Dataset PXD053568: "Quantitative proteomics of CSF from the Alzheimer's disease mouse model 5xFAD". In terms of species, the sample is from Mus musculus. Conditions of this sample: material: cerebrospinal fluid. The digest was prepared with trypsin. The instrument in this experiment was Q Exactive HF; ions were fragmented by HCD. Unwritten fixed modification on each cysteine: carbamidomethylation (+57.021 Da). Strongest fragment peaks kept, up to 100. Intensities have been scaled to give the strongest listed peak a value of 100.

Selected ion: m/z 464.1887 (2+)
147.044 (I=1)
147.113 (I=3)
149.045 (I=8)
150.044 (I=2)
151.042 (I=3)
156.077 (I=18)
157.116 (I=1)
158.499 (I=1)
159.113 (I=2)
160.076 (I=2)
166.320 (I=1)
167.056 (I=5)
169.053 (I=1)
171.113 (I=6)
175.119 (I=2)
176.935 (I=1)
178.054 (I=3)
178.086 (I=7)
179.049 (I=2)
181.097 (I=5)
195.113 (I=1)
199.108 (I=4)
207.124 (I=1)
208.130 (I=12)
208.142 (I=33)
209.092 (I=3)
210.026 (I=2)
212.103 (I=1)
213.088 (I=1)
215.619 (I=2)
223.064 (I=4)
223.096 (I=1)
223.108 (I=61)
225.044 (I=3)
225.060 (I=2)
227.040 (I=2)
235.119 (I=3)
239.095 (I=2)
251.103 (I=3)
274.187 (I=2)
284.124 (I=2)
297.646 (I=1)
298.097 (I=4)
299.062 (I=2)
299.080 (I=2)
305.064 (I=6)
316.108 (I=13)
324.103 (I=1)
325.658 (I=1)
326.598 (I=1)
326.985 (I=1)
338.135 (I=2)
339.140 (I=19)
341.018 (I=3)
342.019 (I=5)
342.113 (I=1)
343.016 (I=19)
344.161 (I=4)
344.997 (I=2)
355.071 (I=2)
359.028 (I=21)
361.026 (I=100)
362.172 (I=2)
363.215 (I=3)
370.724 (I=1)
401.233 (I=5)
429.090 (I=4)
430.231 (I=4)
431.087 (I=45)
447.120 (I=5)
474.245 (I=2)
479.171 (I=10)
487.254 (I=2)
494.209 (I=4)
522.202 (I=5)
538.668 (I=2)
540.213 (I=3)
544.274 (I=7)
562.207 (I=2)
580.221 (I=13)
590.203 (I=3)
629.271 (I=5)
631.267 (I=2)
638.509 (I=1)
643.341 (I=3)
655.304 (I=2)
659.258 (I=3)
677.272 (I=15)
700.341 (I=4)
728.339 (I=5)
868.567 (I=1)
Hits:
- SYPTYCH | firm
Formula: C41H54N10O13S | Mass error: +3.9 ppm | Explained intensity: 29% | Backbone bonds with an ion: 5 of 6 | Measured neutral mass: 926.363 Da | Peptide ends: one end was not made by the enzyme
Marked peaks:
156.08  y1
223.11  a2
251.10  b2
298.10  y2-18
316.11  y2
339.14  y5^2
344.16  internal-YPT-18
362.17  internal-YPT
479.17  y3
522.20  internal-PTYC
562.21  y4-18
580.22  y4
659.26  y5-18
677.27  y5